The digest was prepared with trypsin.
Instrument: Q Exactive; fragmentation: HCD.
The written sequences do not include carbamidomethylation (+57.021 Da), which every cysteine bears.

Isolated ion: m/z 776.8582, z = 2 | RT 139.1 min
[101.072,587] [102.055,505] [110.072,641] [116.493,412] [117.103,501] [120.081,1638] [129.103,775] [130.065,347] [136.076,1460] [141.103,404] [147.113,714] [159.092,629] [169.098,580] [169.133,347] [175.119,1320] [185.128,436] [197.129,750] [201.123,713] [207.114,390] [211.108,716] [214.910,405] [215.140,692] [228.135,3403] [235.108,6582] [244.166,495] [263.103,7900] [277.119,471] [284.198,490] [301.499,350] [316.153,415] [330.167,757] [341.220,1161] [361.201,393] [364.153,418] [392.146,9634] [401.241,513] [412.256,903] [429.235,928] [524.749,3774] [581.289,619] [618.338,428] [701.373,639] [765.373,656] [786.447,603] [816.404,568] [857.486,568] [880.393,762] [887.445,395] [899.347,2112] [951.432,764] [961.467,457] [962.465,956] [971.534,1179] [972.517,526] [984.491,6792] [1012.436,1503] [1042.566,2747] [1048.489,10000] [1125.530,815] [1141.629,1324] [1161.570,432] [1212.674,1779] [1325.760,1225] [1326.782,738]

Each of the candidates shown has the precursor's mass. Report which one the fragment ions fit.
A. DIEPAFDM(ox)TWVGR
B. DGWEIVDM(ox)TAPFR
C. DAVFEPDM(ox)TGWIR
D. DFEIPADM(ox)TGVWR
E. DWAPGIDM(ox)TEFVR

(D)
For the b and y ions, the match counts are 4 for A, 1 for B, 1 for C, 12 for D and 1 for E.

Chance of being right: 99%
Fragment assignments:
ion	m/z
y9	1048.49
b3	392.15
b2	263.10
y9-CH4SO	984.49
a2	235.11
y9++	524.75
Imm-F	120.08
y1	175.12
y8	951.43
y7	880.39
y6	765.37
y6-CH4SO	701.37
Imm-W	159.09
y10++	581.29
int(PA)	169.10
y7-CH4SO	816.40
Imm-E	102.06
int(FE)	277.12
y10	1161.57
y5	618.34
a3	364.15
int(PA-CO)	141.10
y8-CH4SO	887.45
y2	361.20